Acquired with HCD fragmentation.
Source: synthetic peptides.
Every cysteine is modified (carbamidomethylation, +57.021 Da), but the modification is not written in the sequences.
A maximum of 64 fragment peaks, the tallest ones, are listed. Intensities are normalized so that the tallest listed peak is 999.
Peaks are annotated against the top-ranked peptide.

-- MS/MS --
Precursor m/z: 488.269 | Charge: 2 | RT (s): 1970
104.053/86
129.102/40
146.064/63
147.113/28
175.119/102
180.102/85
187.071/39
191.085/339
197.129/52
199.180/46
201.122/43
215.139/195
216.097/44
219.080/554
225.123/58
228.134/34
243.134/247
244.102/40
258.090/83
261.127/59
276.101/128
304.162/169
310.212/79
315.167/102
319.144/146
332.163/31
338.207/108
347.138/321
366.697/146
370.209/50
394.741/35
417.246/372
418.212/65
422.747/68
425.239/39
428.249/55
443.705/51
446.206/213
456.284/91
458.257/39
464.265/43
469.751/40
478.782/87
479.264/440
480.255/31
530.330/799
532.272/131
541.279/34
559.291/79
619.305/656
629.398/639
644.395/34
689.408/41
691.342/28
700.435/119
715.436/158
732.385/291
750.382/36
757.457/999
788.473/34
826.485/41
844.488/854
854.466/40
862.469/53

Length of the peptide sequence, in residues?
A total of 9 residues.

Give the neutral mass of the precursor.
First m/z − 1.00728, then × 2: 974.523 Da.

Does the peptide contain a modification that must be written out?
No, there is none to report.

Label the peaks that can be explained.
immonium M 104.053
y1 175.119
a2 191.085
internal-LE-CO 215.139
internal-SGA 216.097
b2 219.080
internal-LE-H2O 225.123
internal-GAV 228.134
internal-LE 243.134
b3-H2O 258.090
b3 276.101
y2 304.162
internal-SGAV 315.167
a4 319.144
b4 347.138
y3 417.246
a5 418.212
y8²⁺ 422.747
b5 446.206
parent-H2O²⁺ 479.264
y4 530.330
b6-H2O 541.279
b6 559.291
y5 629.398
y6 700.435
y7 757.457
y8-H2O 826.485
y8 844.488

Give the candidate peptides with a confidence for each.
- MSGAVLLER: 0.99

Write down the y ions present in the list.
y1, y2, y3, y4, y5, y6, y7 and y8.

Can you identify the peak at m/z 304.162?
For m/z 304.162, the assignment is y2: the last 2 residues (ER), charge 1+.

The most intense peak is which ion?
m/z 757.457 is labelled y7, which refers to the last 7 residues (GAVLLER), charge 1+.

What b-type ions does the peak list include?
b2, b3, b4, b5 and b6.